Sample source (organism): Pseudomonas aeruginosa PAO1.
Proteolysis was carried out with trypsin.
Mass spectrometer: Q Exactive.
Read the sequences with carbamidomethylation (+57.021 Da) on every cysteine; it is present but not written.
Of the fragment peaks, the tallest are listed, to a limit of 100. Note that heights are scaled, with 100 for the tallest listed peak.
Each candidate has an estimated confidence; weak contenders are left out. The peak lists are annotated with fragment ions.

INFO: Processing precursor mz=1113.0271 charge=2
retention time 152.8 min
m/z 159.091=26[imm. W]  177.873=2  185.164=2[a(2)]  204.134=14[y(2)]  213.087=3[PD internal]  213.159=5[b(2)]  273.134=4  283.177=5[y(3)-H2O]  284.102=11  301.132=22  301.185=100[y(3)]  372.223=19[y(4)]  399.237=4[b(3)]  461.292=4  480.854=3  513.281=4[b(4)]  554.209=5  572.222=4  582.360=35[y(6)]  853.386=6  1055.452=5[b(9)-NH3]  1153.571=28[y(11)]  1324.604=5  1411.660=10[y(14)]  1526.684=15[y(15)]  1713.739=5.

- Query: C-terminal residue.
  Residue: lysine (K).

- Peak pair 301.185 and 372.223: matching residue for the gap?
  Spacing 71.038 -> alanine (A), residue mass 71.037.

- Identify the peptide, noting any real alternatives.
  LVWNWDSGNPDETEPLAPGK
Estimated confidence: almost certain
Lower-ranked matches: none

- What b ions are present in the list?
  b2, b3 and b4.

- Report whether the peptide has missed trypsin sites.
  It has none.

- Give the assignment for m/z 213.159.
  m/z 213.159 is due to b(2), that is, the first 2 residues (LV), charge 1+.